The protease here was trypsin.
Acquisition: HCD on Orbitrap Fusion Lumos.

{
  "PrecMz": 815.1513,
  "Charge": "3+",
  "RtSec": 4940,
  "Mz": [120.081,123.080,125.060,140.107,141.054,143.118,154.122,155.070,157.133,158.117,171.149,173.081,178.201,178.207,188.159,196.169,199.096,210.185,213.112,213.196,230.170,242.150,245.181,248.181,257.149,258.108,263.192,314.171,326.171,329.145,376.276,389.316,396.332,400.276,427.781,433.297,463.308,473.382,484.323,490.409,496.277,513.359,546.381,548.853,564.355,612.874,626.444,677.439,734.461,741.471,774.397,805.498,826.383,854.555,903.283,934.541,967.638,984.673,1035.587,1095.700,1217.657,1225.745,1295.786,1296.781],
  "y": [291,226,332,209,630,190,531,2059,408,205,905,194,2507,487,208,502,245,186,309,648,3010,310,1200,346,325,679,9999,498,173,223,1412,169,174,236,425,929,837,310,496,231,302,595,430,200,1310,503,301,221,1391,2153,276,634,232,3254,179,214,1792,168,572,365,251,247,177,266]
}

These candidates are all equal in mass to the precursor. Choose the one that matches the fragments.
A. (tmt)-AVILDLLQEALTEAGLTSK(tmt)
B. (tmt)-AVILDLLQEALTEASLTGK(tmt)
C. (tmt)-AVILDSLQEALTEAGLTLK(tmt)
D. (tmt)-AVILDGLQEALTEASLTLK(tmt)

A. Ion matches (b and y): 16 for A, 14 for B, 6 for C and 6 for D.

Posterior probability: 0.99
Fragment annotation:
m/z 376.276: y1
m/z 463.308: y2
m/z 564.355: y3
m/z 677.439: y4
m/z 734.461: y5
m/z 805.498: y6
m/z 934.541: y7
m/z 1035.587: y8
m/z 400.276: b2
m/z 513.359: b3
m/z 626.444: b4
m/z 741.471: b5
m/z 854.555: b6
m/z 967.638: b7
m/z 1095.700: b8
m/z 1295.786: b10
m/z 242.150: internal-AGL
m/z 258.108: internal-EAG
m/z 314.171: internal-EAL
m/z 329.145: internal-QEA
m/z 230.170: tag ion
m/z 1296.781: b10 13C